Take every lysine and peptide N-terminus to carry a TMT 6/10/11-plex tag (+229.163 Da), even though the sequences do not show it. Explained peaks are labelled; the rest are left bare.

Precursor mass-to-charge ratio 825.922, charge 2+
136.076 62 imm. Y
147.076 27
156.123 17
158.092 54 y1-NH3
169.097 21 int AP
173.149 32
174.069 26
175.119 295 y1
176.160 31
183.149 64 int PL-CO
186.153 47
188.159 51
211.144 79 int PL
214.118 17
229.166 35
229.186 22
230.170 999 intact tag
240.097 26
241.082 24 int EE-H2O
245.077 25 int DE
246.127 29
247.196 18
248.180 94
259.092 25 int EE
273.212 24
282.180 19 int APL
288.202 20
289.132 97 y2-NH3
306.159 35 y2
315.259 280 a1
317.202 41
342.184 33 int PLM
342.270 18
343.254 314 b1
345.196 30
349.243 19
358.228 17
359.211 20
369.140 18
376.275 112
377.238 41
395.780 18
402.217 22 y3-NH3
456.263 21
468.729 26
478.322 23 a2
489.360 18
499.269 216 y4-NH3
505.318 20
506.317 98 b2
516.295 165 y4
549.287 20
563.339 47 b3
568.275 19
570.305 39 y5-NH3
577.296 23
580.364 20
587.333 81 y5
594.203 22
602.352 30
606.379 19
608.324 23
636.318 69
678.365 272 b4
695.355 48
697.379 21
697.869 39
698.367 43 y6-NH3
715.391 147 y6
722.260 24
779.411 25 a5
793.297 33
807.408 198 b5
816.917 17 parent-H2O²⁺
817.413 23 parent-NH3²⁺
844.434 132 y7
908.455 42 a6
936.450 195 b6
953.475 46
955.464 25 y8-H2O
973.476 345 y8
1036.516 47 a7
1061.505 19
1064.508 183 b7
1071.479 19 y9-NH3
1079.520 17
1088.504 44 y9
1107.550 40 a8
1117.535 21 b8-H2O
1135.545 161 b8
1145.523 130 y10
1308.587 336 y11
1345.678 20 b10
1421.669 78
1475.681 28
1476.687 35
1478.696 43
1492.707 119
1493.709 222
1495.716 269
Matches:
1) IYGDEEQAPLMR	0.99
Calculated mass: 1649.8286 Da | Explained intensity: 72% | Bonds covered: 10 of 11 | Source protein: Uncharacterized protein, isoform B (Dmel\CG15894, A8JUZ7) | Residues: 1559-1570 | Protein's organism: Drosophila melanogaster | Precursor neutral mass: 1649.829 Da | Residues the ladder does not order: P9-L10

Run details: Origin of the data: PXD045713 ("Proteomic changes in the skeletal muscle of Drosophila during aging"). Sample organism: Drosophila melanogaster. Experimental condition: run type: fraction series; strain: w1118; material: thorax (skeletal muscle), male; mixed conditions: age 1 week and 8 weeks; fraction: 9. For digestion, trypsin was used. For these measurements the instrument was Orbitrap Fusion and fragmentation was done by HCD.